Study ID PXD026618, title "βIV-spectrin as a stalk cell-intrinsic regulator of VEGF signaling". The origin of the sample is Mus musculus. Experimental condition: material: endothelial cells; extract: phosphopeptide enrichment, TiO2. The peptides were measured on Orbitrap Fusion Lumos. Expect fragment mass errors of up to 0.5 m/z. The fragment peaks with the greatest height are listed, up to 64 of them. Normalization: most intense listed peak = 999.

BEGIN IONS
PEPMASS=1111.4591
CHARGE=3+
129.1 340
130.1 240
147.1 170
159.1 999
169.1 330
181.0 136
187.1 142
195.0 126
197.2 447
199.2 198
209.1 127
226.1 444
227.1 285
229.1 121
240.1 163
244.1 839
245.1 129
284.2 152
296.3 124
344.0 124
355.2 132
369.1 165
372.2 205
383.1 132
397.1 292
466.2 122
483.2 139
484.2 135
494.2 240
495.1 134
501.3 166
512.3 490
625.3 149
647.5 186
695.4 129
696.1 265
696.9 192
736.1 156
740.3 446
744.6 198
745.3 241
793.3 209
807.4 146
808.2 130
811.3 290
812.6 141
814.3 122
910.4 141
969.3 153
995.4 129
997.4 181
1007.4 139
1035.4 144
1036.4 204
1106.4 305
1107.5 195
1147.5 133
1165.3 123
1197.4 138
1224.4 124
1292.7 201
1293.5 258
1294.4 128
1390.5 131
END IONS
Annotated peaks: no assignments
Rank 1: unidentified